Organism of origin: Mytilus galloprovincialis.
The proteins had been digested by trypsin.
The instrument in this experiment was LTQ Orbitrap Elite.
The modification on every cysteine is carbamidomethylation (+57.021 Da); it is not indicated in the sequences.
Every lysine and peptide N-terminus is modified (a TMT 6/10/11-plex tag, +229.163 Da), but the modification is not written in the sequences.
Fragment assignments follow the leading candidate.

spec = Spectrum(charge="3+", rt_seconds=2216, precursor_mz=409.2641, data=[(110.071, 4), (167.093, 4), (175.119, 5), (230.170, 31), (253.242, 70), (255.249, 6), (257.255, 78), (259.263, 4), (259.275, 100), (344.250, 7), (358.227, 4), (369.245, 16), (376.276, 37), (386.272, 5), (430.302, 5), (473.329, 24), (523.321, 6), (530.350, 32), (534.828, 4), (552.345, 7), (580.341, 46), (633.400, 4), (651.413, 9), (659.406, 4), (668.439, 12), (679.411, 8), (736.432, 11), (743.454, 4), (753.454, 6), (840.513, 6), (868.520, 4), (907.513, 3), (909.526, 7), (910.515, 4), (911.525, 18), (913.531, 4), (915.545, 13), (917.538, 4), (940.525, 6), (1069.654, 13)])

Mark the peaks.
230.170 → intact tag
376.276 → y1
386.272 → b1
473.329 → y2
523.321 → b3-NH3
530.350 → y3
580.341 → b4-NH3
679.411 → b5-NH3
736.432 → b6-NH3
743.454 → y6
753.454 → b6
840.513 → y7

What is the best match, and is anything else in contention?
RPGGVGPK (near certain, 99%)

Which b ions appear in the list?
b1 and b6.